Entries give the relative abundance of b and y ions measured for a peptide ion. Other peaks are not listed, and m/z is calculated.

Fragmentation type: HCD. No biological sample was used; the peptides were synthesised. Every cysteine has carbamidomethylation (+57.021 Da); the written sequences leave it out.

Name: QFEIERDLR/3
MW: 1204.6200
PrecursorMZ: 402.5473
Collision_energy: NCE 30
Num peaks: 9
175.119 15 y1
280.169 14 y4^2+
288.203 100 y2
344.690 22 y5^2+
401.233 45 y6^2+
403.230 8 y3
465.754 51 y7^2+
516.261 3 b8^2+
539.288 13 y8^2+

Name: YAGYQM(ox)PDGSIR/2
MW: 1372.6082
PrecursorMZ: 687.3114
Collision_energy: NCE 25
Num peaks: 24
175.119 5 y1
235.108 21 b2
288.203 3 y2
292.129 23 b3
322.672 2 y6^2+
375.235 2 y3
396.189 1 y7^2+
432.257 14 y4
455.193 8 b4
460.219 16 y8^2+
541.750 7 y9^2+
547.283 3 y5
570.261 25 y10^2+
583.251 9 b5
605.780 18 y11^2+
644.336 100 y6
730.286 15 b6
791.372 40 y7
919.430 33 y8
942.366 3 b8
1082.494 6 y9
1086.420 1 b10
1139.515 27 y10
1210.552 4 y11

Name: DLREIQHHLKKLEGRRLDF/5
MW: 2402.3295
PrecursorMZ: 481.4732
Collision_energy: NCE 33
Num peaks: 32
166.086 54 y1
193.113 2 b3^2+
229.118 16 b2
257.635 7 b4^2+
281.113 4 y2
314.177 2 b5^2+
378.206 4 b6^2+
378.552 8 y9^3+
382.214 65 y6^2+
385.219 23 b3
421.251 11 y10^3+
424.239 13 b10^3+
446.735 28 y7^2+
458.945 13 y11^3+
466.937 9 b11^3+
503.277 84 y8^2+
504.632 82 y12^3+
514.262 67 b4
515.265 42 b8^2+
547.646 7 b13^3+
550.318 100 y13^3+
567.325 83 y9^2+
571.807 10 b9^2+
593.004 6 y14^3+
627.346 31 b5
630.699 3 y15^3+
631.372 38 y10^2+
635.854 6 b10^2+
687.914 44 y11^2+
755.405 15 b6
756.444 32 y12^2+
892.464 15 y7

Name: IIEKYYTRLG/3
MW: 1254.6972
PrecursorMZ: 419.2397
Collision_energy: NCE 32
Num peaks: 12
189.123 1 y2
227.175 3 b2
345.224 4 y3
446.272 24 y4
450.751 17 y7^2+
515.272 5 y8^2+
534.298 4 b8^2+
571.814 5 y9^2+
609.336 59 y5
772.399 100 y6
900.494 25 y7
1029.536 8 y8